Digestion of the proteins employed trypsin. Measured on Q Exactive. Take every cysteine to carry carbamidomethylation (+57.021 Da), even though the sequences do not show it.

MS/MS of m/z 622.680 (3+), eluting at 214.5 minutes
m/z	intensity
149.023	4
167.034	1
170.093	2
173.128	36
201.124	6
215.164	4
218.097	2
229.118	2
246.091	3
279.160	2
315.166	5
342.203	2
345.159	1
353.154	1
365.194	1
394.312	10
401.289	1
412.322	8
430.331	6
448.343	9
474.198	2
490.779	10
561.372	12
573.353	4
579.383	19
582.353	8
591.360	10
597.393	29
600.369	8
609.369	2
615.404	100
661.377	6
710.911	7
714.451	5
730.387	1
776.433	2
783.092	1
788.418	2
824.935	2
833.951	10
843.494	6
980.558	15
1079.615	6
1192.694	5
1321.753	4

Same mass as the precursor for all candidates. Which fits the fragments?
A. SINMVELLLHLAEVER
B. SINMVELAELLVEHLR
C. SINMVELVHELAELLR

The answer is C, SINMVELVHELAELLR. Counting the matched b and y ions gives 8 for A, 8 for B and 13 for C.

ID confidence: almost certain, 99%
What each peak is: 173.13: a2, 201.12: b2, 315.17: b3, 342.20: internal-VEL, 345.16: internal-NMV, 401.29: y3, 474.20: internal-NMVE, 490.78: y8++, 661.38: y11++, 710.91: y12++, 714.45: y6, 776.43: y13++, 824.94: y14-NH3++, 843.49: y7, 980.56: y8, 1079.62: y9, 1192.69: y10, 1321.75: y11